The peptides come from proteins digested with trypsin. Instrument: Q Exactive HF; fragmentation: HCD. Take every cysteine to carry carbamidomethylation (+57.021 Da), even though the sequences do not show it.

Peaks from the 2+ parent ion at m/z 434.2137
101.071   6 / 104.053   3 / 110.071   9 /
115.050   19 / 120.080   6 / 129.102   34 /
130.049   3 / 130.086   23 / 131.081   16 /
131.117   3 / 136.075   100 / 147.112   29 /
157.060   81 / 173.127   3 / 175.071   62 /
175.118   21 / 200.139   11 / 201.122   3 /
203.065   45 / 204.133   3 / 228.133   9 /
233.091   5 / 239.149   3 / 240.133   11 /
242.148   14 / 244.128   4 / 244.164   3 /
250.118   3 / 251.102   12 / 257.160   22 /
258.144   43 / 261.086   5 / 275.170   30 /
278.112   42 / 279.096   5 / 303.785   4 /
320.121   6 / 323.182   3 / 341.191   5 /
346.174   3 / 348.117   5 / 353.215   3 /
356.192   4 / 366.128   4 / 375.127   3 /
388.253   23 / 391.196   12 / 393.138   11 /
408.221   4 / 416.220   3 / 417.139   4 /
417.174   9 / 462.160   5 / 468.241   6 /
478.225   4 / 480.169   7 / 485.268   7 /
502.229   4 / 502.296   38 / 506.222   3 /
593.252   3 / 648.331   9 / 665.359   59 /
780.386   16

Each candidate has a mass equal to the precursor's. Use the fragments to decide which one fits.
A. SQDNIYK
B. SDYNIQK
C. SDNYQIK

B (SDYNIQK).

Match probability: 0.99
Identified fragments: 147.112 -> y1; 275.170 -> y2; 388.253 -> y3; 502.296 -> y4; 665.359 -> y5; 780.386 -> y6; 203.065 -> b2; 366.128 -> b3; 480.169 -> b4; 593.252 -> b5; 129.102 -> y1-18; 130.086 -> y1-17; 257.160 -> y2-18; 258.144 -> y2-17; 485.268 -> y4-17; 648.331 -> y5-17; 348.117 -> b3-18; 462.160 -> b4-18; 175.071 -> a2; 200.139 -> NI-28 internal; 228.133 -> NI internal; 242.148 -> IQ internal; 250.118 -> YN-28 internal; 251.102 -> DY-28 internal; 278.112 -> YN internal; 279.096 -> DY internal; 356.192 -> NIQ internal; 391.196 -> YNI internal; 393.138 -> DYN internal; 506.222 -> DYNI internal; 101.071 -> immonium Q; 136.075 -> immonium Y